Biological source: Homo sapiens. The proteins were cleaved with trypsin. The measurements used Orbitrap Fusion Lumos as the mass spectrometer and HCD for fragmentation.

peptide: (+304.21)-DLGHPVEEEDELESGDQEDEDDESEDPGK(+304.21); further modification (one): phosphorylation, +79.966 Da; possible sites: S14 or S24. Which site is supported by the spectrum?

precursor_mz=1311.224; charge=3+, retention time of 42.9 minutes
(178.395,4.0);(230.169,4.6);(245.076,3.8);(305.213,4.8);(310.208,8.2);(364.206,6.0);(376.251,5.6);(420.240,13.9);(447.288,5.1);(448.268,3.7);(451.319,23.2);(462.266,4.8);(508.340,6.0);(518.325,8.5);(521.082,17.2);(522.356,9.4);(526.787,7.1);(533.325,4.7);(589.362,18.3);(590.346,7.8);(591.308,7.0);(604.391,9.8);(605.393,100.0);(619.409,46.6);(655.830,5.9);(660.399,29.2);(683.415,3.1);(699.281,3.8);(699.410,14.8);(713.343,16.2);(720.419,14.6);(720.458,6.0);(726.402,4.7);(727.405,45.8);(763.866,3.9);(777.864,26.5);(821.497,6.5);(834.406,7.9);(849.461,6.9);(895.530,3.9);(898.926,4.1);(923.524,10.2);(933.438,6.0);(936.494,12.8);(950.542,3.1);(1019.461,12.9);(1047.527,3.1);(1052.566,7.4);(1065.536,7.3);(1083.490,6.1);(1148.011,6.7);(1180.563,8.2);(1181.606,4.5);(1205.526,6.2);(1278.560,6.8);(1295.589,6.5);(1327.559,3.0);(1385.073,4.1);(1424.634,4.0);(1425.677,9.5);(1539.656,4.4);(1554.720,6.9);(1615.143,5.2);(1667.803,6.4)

The observation of y6 at 936.494, y7 at 1065.536 and y8 at 1180.563 is consistent with S14 and inconsistent with S24. The residue carrying it is S14: (+304.21)-DLGHPVEEEDELES(+79.97)GDQEDEDDESEDPGK(+304.21).

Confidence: 99%
Fragment assignments: 245.076 = int. ED, 305.213 = tag ion, 364.206 = b4++, 420.240 = b1, 451.319 = y1, 462.266 = b6++, 508.340 = y2, 526.787 = b7++, 533.325 = b2, 590.346 = b3, 591.308 = b8++, 605.393 = y3, 655.830 = b9++, 699.281 = int. PVEEED, 699.410 = a4, 713.343 = b10++, 720.419 = y4, 727.405 = b4, 777.864 = b11++, 834.406 = b12++, 849.461 = y5, 895.530 = a6, 898.926 = b13++, 923.524 = b6, 933.438 = b14-H3PO4++, 936.494 = y6, 1019.461 = b16-H3PO4++, 1047.527 = y7-H2O, 1052.566 = b7, 1065.536 = y7, 1083.490 = b17-H3PO4++, 1148.011 = b18-H3PO4++, 1180.563 = y8, 1181.606 = b8, 1205.526 = b19-H3PO4++, 1278.560 = precursor-H3PO4+++, 1295.589 = y9, 1327.559 = b21-H3PO4++, 1385.073 = b22-H3PO4++, 1424.634 = y10, 1425.677 = b10, 1539.656 = y11, 1554.720 = b11, 1615.143 = b26-H3PO4++, 1667.803 = b12